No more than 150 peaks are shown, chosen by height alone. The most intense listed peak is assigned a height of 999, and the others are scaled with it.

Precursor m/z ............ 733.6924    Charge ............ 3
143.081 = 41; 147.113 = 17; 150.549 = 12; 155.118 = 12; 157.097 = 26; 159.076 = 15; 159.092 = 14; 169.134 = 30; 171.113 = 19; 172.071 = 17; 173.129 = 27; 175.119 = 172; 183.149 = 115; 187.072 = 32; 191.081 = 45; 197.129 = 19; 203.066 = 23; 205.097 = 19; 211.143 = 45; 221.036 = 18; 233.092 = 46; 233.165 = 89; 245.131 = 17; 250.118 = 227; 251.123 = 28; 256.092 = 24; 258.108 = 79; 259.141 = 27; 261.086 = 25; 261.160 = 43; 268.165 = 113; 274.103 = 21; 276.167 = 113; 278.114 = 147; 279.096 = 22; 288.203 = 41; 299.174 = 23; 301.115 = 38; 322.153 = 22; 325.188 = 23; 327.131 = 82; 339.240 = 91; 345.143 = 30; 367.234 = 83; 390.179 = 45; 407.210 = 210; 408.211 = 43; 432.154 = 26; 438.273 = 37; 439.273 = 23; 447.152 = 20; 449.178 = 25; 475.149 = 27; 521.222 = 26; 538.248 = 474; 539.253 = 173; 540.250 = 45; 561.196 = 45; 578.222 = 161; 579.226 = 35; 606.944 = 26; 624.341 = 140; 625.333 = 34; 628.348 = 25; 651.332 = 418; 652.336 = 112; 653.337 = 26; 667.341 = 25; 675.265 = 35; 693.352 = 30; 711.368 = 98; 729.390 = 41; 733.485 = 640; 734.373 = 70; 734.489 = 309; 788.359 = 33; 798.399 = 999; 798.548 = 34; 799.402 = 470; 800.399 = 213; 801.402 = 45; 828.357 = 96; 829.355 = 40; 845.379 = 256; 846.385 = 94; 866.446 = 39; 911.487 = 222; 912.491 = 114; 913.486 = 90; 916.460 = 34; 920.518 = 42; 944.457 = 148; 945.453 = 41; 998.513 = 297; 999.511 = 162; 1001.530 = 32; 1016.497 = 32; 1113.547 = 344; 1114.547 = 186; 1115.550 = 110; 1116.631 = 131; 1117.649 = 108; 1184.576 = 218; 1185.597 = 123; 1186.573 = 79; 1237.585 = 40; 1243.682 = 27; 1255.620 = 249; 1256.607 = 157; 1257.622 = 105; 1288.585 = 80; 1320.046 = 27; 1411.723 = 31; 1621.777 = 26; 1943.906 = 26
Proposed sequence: NYNGEPIGVAADSIFLMMTR
Probability: 99%
Runners-up: none found
Formula: C96H151N25O30S2
Mass error: +2.4 ppm
Bonds covered: 16 of 19
Observed mass: 2198.055 Da
Fragment ions:
  175.119 y1
  276.167 y2
  407.210 y3
  538.248 y4
  651.332 y5
  798.399 y6
  911.487 y7
  998.513 y8
  1113.547 y9
  1184.576 y10
  1255.620 y11
  1411.723 y13
  278.114 b2
  449.178 b4
  578.222 b5
  788.359 b7
  845.379 b8
  944.457 b9
  1288.585 b13
  259.141 y2-NH3
  390.179 y3-NH3
  521.222 y4-NH3
  261.086 b2-NH3
  432.154 b4-NH3
  561.196 b5-NH3
  828.357 b8-NH3
  250.118 a2
  916.460 a9
  143.081 int. AA
  157.097 int. GV
  159.076 int. GE-CO
  171.113 int. IG
  172.071 int. NG
  183.149 int. PI-CO
  187.072 int. GE
  203.066 int. DS
  211.143 int. PI
  233.165 int. IF-CO
  245.131 int. LM
  256.092 int. ADS-H2O
  258.108 int. AAD
  261.160 int. IF
  268.165 int. PIG
  274.103 int. ADS
  299.174 int. GVAA
  301.115 int. NGE
  345.143 int. AADS
  367.234 int. PIGV
  438.273 int. PIGVA
  251.123 a2 isotope
  408.211 y3 isotope
  439.273 int. PIGVA isotope
  539.253 y4 isotope
  579.226 b5 isotope
  652.336 y5 isotope
  653.337 y5 2nd isotope
  799.402 y6 isotope
  800.399 y6 2nd isotope
  801.402 y6 3rd isotope
  829.355 b8-NH3 isotope
  846.385 b8 isotope
  912.491 y7 isotope
  913.486 y7 2nd isotope
  945.453 b9 isotope
  999.511 y8 isotope
  1114.547 y9 isotope
  1115.550 y9 2nd isotope

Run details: The enzyme used for digestion was trypsin. Fragment ions were generated by HCD.